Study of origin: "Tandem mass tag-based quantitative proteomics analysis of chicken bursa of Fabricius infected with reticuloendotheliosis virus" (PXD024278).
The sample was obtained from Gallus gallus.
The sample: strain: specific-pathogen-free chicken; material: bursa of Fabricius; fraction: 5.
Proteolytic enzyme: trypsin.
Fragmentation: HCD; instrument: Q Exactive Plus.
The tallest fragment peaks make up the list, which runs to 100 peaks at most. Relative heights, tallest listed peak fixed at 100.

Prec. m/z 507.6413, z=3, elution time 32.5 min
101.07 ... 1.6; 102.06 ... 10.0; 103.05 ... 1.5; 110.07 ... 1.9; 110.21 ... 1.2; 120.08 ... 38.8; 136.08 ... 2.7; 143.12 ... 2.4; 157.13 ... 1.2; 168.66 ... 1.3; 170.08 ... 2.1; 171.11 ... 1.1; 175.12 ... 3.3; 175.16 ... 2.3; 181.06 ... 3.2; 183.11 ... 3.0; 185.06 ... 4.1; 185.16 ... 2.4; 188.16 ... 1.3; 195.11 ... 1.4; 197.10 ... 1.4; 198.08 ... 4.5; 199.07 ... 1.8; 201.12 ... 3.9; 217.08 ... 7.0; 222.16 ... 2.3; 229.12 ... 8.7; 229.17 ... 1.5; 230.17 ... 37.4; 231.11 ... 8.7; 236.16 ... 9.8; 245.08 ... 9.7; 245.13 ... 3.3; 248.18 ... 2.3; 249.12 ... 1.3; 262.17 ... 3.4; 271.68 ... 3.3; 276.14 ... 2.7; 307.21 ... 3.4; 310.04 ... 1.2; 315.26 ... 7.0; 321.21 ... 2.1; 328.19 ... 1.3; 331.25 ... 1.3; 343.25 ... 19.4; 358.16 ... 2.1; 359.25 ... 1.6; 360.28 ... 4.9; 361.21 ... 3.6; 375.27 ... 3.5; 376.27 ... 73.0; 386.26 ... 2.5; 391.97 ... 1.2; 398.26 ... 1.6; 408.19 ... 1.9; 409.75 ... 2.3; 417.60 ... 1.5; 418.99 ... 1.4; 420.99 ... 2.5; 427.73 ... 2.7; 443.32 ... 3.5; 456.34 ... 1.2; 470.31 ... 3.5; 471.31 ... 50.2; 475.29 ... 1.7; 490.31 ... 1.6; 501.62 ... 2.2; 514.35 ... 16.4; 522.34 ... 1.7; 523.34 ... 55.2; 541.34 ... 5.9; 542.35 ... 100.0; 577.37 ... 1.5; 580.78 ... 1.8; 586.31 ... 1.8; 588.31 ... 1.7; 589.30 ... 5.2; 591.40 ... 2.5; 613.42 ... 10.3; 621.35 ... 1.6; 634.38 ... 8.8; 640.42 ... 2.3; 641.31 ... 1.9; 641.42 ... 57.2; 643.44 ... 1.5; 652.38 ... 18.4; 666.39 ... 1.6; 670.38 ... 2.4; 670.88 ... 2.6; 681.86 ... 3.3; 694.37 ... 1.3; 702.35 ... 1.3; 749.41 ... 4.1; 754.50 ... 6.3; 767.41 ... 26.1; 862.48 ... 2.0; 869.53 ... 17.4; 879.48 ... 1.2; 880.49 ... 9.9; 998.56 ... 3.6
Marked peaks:
| m/z | ion |
|---|---|
| 376.27 | y1 +K[TMT6plex] |
| 523.34 | y2 +F |
| 262.17 | y2(2+) |
| 652.38 | y3 +E |
| 767.41 | y4 +D |
| 880.49 | y5 +L |
| 343.25 | b1 +[TMT6plex]-L |
| 471.31 | b2 +Q |
| 542.35 | b3 +A |
| 641.42 | b4 +V |
| 754.50 | b5 +L |
| 869.53 | b6 +D |
| 998.56 | b7 +E |
| 359.25 | y1-17 |
| 634.38 | y3-18 |
| 749.41 | y4-18 |
| 862.48 | y5-18 |
| 315.26 | a1 |
| 443.32 | a2 |
| 514.35 | a3 |
| 613.42 | a4 |
| 143.12 | internal-AV-28 |
| 171.11 | internal-AV |
| 201.12 | internal-LD-28 |
| 217.08 | internal-DE-28 |
| 229.12 | internal-LD |
| 245.08 | internal-DE |
| 328.19 | internal-VLD |
| 358.16 | internal-LDE |
| 101.07 | immonium Q |
| 102.06 | immonium E |
| 120.08 | immonium F |
| 230.17 | cleaved tag |
ID: [TMT6plex]-LQAVLDEFK[TMT6plex]
Posterior probability: 0.99
Other contenders: none
Mods: a TMT 6/10/11-plex tag on the N-terminus and a TMT 6/10/11-plex tag on K9 | Chemical formula: C65[13C]8H119N13[15N]2O19 | Theoretical neutral mass: 1519.9016 Da | Mass error: +0.3 ppm | Cleavages seen: 8 of 8 | From protein: TATA-box binding protein associated factor 7 (TAF7, F1NI87) | Protein's organism: Gallus gallus | Neutral mass: 1519.902 Da